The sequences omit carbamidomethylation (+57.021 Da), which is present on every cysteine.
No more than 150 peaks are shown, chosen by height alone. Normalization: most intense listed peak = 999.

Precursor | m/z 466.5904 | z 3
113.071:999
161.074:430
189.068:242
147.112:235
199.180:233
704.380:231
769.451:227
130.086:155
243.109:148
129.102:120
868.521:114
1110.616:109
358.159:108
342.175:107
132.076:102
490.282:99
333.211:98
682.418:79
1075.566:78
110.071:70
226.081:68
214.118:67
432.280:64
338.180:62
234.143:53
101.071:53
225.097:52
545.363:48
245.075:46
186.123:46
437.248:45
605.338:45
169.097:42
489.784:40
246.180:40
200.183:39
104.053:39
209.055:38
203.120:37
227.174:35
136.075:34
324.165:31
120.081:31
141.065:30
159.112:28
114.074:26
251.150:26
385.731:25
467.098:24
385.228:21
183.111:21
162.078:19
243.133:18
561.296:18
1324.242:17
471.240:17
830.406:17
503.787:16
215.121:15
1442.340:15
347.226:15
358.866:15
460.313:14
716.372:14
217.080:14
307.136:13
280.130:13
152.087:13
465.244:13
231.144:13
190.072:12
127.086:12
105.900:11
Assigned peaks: 101.071 imm. Q; 104.053 imm. M; 110.071 imm. H; 129.102 y1-H2O+; 130.086 y1-NH3+; 147.112 y1+; 161.074 a2+; 162.078 a2+ isotope; 189.068 b2+; 190.072 b2+ isotope; 246.180 y2+; 324.165 internal VSH; 333.211 y3+; 338.180 internal SHL; 342.175 internal VNQ; 385.228 y7++; 432.280 y4+; 437.248 internal VSHL; 489.784 y9-H2O++; 490.282 y9-NH3++; 545.363 y5+; 682.418 y6+; 769.451 y7+; 868.521 y8+; 1110.616 y10+
Proposed peptides: {"GMVNQVSHLVSVK": "99%"}
Molecular formula: C60H104N18O18S; Calculated monoisotopic mass: 1396.7497 Da; Error: -0.2 ppm; Matched intensity: 46%; Cleavages seen: 10 of 12; Order not fixed by the main ion series: G1-M2, N4-Q5

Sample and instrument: Proteins were digested with trypsin. Acquisition was done on Q Exactive. Charge deconvolution was applied to those fragments whose charge was readable.